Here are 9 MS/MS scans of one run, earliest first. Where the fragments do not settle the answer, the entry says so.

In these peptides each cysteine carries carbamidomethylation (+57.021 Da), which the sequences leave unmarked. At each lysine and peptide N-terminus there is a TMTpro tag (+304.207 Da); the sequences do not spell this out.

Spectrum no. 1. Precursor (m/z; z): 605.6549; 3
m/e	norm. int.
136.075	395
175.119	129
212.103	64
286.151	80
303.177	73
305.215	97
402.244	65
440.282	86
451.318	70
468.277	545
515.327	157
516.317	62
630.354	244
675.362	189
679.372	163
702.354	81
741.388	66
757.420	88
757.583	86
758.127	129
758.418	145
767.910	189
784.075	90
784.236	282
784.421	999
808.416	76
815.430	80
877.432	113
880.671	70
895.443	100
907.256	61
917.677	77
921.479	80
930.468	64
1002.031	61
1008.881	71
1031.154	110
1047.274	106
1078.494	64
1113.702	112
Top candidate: SPADPIDLGGQTSPR (strong)
Modifications: only the fixed ones
Bond coverage: 5 of 14
Source protein: Vinexin (SORBS3, O60504)
Protein's organism: Homo sapiens
Order not fixed by the main ion series: S1-D4, P5-I6, G9-P14
Peak labels: 675.362 (b4), 175.119 (y1), 305.215 (cleaved tag), 702.354 (y7), 815.430 (y8), 286.151 (y5-NH3^2+), 930.468 (y9)

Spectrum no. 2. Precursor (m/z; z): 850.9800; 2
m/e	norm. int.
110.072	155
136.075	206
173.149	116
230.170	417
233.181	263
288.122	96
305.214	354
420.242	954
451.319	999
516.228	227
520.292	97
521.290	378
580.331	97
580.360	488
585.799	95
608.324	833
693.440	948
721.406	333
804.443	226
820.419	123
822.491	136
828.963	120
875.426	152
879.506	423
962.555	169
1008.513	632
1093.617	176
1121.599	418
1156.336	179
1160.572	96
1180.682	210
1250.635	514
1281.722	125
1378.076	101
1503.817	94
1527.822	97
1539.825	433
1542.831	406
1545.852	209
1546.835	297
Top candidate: DTSITGELEK (very strong)
Modifications: only the fixed ones
Bond coverage: 9 of 9
Source protein: Myosin-11 (MYH11, P35749)
Protein's organism: Homo sapiens
Order not fixed by the main ion series: none
Peak labels: 451.319 (y1), 420.242 (b1), 693.440 (y3), 608.324 (b3), 1008.513 (b7), 1250.635 (b9), 580.360 (y2), 879.506 (y5), 1121.599 (b8), 521.290 (b2), 305.214 (cleaved tag), 721.406 (b4), 804.443 (b5-H2O), 1180.682 (y8), 962.555 (y6-H2O), 822.491 (y4), 1281.722 (y9), 580.331 (a3)

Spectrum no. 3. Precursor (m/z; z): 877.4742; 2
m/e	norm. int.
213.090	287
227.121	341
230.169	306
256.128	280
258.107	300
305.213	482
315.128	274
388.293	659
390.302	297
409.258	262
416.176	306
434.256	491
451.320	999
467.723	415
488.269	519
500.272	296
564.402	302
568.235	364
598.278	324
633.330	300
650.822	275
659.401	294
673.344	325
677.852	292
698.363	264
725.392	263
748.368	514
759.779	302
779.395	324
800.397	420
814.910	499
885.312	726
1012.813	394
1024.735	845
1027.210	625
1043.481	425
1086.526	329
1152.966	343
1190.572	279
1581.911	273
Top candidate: ETYTEDFIK (very strong)
Modifications: only the fixed ones
Bond coverage: 5 of 8
Source protein: Small ribosomal subunit protein uS9m (MRPS9, P82933)
Protein's organism: Homo sapiens
Order not fixed by the main ion series: T2-Y3, T4-D6
Peak labels: 451.320 (y1), 434.256 (b1), 305.213 (cleaved tag), 1043.481 (b6), 564.402 (y2), 698.363 (b3)

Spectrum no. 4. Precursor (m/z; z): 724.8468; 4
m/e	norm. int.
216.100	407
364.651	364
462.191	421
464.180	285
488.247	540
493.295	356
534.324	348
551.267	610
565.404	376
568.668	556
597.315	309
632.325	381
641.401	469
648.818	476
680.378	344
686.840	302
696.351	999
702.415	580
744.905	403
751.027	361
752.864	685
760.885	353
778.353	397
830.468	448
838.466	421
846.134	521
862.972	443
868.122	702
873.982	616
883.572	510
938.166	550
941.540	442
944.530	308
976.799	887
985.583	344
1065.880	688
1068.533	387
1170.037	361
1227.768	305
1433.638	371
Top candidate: EYLQTHWEEEECQQDVSLLR (strong)
Modifications: only the fixed ones
Bond coverage: 6 of 19
Source protein: Enolase-phosphatase E1 (ENOPH1, Q9UHY7)
Protein's organism: Homo sapiens
Order not fixed by the main ion series: E1-Y2, L3-Q4, T5-E8, E10-Q13, D15-R20
Peak labels: 696.351 (b8^2+), 551.267 (y9-NH3^2+), 702.415 (y6), 830.468 (y7), 838.466 (b4), 760.885 (b9^2+), 597.315 (b2)

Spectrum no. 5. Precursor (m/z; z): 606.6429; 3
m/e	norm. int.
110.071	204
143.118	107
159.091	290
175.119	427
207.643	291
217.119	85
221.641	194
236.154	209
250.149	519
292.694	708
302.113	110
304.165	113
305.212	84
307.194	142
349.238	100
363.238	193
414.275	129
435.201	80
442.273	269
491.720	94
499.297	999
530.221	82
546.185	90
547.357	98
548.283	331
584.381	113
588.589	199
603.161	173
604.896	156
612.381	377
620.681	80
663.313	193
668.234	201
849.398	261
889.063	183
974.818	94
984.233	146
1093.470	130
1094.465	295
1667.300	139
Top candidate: HGIIEDWDLMER (very strong)
Modifications: only the fixed ones
Bond coverage: 10 of 11
Source protein: Actin-related protein 3B (ACTR3B, Q9P1U1)
Protein's organism: Homo sapiens
Order not fixed by the main ion series: E5-D6
Peak labels: 499.297 (b2), 250.149 (b2^2+), 175.119 (y1), 612.381 (b3), 548.283 (y4), 159.091 (immonium W), 442.273 (b1), 849.398 (y6), 110.071 (immonium H), 221.641 (b1^2+), 363.238 (b4^2+), 663.313 (y5), 1093.470 (y8), 414.275 (a1), 584.381 (a3), 304.165 (y2), 302.113 (int DW), 546.185 (int EDWD), 435.201 (y3)

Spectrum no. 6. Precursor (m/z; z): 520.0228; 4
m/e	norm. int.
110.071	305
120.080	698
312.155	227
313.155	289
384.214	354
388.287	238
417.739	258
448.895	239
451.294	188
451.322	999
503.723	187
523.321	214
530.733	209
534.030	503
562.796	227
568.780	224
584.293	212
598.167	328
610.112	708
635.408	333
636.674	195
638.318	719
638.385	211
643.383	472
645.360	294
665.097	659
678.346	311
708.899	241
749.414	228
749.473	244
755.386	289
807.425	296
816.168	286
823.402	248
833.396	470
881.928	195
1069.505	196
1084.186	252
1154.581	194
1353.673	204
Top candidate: VDFTEEEINNMK (weak)
Peak labels: 451.322 (y1), 120.080 (immonium F), 749.414 (b4-H2O), 638.385 (a3)

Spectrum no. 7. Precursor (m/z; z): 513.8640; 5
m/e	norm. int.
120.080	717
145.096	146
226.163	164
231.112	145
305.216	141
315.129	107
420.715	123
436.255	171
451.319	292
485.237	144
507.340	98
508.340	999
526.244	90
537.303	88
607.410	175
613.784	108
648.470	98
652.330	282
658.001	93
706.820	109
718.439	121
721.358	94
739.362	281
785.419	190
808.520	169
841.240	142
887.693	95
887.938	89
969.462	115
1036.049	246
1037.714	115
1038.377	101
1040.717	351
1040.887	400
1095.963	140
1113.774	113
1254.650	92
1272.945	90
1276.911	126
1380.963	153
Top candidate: MTDSFTEQADQVTAEVGK (strong)
Modifications: only the fixed ones
Bond coverage: 7 of 17
Source protein: Dihydropteridine reductase (QDPR, P09417)
Protein's organism: Homo sapiens
Order not fixed by the main ion series: F5-E15
Peak labels: 508.340 (y2), 120.080 (immonium F), 451.319 (y1), 652.330 (b3), 739.362 (b4), 607.410 (y3), 436.255 (b1), 226.163 (y1^2+), 305.216 (cleaved tag), 718.439 (y4-H2O), 969.462 (b6-H2O), 315.129 (int QAD), 721.358 (b4-H2O), 537.303 (b2)

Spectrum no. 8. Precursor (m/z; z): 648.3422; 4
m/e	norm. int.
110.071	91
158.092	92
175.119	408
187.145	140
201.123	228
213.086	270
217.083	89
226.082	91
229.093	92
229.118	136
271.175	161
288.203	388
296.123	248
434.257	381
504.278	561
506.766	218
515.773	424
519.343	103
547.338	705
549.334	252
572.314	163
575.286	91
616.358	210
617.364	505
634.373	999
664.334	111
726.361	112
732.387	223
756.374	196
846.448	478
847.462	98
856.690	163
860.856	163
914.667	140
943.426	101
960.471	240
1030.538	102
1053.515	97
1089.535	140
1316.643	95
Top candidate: EISPDTTLLDLQNNDISELR (very strong)
Modifications: only the fixed ones
Bond coverage: 11 of 19
Source protein: Biglycan (BGN, P21810)
Protein's organism: Homo sapiens
Order not fixed by the main ion series: P4-D5, T6-L9, D10-Q12, S17-E18
Peak labels: 634.373 (b3), 547.338 (b2), 504.278 (y4), 617.364 (y5), 846.448 (b5), 175.119 (y1), 288.203 (y2), 434.257 (b1), 213.086 (int PD), 960.471 (y8), 201.123 (int IS), 732.387 (y6), 616.358 (b3-H2O), 271.175 (y2-NH3), 229.118 (int LD), 519.343 (a2), 1030.538 (b7-H2O), 1316.643 (y11), 158.092 (y1-NH3), 229.093 (int NN), 217.083 (int DT)

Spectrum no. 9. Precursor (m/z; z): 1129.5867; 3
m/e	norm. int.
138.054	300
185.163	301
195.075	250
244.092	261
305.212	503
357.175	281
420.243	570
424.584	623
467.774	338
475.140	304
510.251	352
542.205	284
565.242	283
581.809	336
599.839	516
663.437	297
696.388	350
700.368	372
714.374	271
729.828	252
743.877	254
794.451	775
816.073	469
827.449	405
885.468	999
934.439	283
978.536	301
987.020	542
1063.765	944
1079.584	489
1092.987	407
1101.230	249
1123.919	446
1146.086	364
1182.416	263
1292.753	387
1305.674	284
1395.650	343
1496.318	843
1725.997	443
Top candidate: IHHLEYTDGGILDPDDVLADVVEDK (strong)
Modifications: only the fixed ones
Bond coverage: 6 of 24
Source protein: Partitioning defective 3 homolog B (PARD3B, Q8TEW8)
Protein's organism: Homo sapiens
Order not fixed by the main ion series: I1-E5, Y6-T7, D8-G10, D13-L18, A19-V21, V22-K25
Peak labels: 794.451 (y4), 599.839 (b7^2+), 305.212 (cleaved tag), 1079.584 (y7), 1123.919 (p-NH3^3+), 827.449 (b12^2+), 467.774 (b5^2+), 714.374 (b10^2+)

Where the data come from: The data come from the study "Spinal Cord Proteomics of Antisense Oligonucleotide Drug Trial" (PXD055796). The sample was sourced from Homo sapiens. The sample: run type: fraction series; material: spinal cord tissue; extract: high-pH reversed-phase peptide fraction; fraction: 58. The sample was digested using trypsin. Spectra from Orbitrap Astral, fragmentation method HCD.